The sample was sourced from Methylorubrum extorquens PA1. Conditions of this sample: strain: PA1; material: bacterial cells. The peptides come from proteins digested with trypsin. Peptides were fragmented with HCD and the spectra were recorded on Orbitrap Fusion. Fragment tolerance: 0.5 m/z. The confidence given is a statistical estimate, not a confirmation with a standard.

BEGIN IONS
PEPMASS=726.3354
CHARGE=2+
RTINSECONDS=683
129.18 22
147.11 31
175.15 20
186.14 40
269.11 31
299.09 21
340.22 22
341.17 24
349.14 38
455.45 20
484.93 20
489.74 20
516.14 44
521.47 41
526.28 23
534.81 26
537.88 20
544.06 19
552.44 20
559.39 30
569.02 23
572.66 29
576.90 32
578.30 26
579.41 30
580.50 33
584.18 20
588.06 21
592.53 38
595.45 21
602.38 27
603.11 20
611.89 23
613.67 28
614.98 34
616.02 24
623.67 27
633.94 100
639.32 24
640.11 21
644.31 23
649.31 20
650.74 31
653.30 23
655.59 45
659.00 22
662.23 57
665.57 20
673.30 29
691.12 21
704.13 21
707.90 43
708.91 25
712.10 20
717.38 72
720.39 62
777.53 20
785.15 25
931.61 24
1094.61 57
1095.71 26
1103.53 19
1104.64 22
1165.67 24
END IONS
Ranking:
* [+57.0215]-AGTAGEMQKGDAMK (0.25)
Neutral mass: 1450.656 Da
Peak identities: 633.94 y12^2; 717.38 precursor-H2O^2; 662.23 y13^2; 1094.61 y10; 521.47 y5; 186.14 b2; 349.14 y3; 147.11 y1; 269.11 b3-H2O; 1095.71 y10 iso1; 931.61 b9; 1165.67 y11; 526.28 b6-H2O; 129.18 b1 or y1-H2O; 340.22 b4-H2O; 777.53 y7; 649.31 y6; 552.44 b11^2; 1103.53 b11